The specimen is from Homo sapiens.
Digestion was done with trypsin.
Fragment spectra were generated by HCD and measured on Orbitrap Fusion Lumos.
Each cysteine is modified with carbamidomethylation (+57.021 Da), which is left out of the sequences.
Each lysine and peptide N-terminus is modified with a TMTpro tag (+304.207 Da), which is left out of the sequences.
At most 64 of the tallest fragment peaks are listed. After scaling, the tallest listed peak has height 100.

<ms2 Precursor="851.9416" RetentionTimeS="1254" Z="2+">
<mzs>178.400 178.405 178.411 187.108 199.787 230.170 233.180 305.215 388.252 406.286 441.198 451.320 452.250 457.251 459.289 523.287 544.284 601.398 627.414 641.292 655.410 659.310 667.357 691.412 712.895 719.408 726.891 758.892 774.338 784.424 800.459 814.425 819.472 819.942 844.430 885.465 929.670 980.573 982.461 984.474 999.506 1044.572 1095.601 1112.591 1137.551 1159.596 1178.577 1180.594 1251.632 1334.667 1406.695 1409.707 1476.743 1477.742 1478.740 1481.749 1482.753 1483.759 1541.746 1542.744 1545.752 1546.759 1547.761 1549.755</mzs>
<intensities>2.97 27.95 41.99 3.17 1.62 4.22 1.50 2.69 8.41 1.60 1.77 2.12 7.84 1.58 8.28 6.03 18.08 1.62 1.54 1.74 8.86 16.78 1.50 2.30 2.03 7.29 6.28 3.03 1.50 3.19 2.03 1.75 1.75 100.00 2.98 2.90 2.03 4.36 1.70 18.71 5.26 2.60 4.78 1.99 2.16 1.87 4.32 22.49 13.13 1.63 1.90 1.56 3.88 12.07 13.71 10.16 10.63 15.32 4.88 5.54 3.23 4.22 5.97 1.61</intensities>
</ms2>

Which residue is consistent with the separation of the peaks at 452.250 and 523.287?
Observed difference: 71.037. Matching residue: alanine (A). Residue mass: 71.037.

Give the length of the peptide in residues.
Number of residues: 13.

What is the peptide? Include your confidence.
1. M[+15.9949]APVPLDDSNRPA [very strong, 99%]

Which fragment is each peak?
187.108 = y2, 457.251 = y4, 544.284 = y5, 659.310 = y6, 774.338 = y7, 984.474 = y9, 1180.594 = y11, 1251.632 = y12, 452.250 = b1, 523.287 = b2, 719.408 = b4, 1044.572 = b7, 1159.596 = b8, 758.892 = b11++, 459.289 = b2-CH4SO, 655.410 = b4-CH4SO, 980.573 = b7-CH4SO, 1095.601 = b8-CH4SO, 691.412 = a4, 819.942 = p-CH4SO++, 441.198 = internal PLDD, 305.215 = intact tag

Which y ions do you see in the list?
y2, y4, y5, y6, y7, y9, y11 and y12.

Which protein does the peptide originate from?
Bcl-2-associated transcription factor 1 (BCLAF1, Q9NYF8), residues 551 to 563.

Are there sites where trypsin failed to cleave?
None were missed.